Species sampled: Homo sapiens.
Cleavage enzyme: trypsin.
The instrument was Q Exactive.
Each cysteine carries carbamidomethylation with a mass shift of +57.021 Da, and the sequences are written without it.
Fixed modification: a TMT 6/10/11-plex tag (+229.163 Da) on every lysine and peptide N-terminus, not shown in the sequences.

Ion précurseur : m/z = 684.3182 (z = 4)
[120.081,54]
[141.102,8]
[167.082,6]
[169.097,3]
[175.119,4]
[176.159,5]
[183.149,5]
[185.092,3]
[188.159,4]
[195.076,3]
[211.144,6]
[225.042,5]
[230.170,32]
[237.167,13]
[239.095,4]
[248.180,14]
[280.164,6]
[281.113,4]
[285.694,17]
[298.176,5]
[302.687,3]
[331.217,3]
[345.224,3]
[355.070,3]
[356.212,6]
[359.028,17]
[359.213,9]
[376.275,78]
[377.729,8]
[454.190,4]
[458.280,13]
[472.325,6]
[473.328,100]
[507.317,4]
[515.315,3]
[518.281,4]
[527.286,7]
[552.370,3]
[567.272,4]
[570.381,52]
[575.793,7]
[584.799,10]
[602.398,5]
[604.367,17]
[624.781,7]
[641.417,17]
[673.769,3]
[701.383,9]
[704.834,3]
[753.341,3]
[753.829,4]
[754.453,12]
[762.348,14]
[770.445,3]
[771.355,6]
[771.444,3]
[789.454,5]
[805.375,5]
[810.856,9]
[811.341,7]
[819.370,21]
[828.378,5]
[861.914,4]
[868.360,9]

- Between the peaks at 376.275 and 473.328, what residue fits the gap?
  Peak-to-peak difference 97.053; matches proline (P), residue mass 97.053.

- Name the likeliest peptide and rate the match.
  1) ERRT[+79.9663]PS[+79.9663]DDEEDNLFAPPK | high

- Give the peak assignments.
  376.275 (y1), 473.328 (y2), 237.167 (y2^2), 570.381 (y3), 285.694 (y3^2), 641.417 (y4), 359.213 (b1), 515.315 (b2), 673.769 (b8^2), 552.370 (y3-H2O), 754.453 (b4-H3PO4), 377.729 (b4-H3PO4^2), 567.272 (b7-H3PO4^2), 624.781 (b8-H3PO4^2), 753.829 (b10-H3PO4^2), 811.341 (b11-H3PO4^2), 868.360 (b12-H3PO4^2), 331.217 (a1), 141.102 (int. AP-CO), 169.097 (int. AP), 120.081 (immonium F), 230.170 (whole tag)

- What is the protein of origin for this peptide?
  WASH complex subunit 2A (WASHC2A, Q641Q2), residues 328 to 345; it is shared, with other genes numbering 1.

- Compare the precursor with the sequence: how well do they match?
  The error is -0.6 ppm, given a calculated m/z of 684.3186.

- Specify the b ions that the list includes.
  b1, b2 and b8.